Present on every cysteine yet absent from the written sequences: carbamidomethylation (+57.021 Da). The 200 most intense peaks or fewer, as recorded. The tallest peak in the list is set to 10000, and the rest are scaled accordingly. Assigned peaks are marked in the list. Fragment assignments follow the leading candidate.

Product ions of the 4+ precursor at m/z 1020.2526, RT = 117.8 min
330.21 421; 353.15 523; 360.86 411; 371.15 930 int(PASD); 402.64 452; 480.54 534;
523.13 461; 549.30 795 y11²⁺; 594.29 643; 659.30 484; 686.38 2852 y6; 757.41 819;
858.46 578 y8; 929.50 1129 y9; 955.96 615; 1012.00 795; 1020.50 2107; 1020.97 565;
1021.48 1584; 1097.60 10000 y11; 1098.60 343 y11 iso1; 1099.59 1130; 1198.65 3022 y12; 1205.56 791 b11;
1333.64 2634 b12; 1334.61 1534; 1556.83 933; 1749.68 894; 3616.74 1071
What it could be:
#1 YVIGHLCSSSTQPASDIYEDEGILMITPAATAPELTAR, 60%

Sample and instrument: Organism(s): Salmonella enterica subsp. enterica serovar Typhimurium str. 14028S. Conditions of this sample: strain: 14028s (NCTC 12023); genotype: wild type; material: whole cell lysate; treatment: growth temperature 20 °C; medium: LB medium. Proteins were proteolysed with trypsin. Instrument for these spectra: Q Exactive.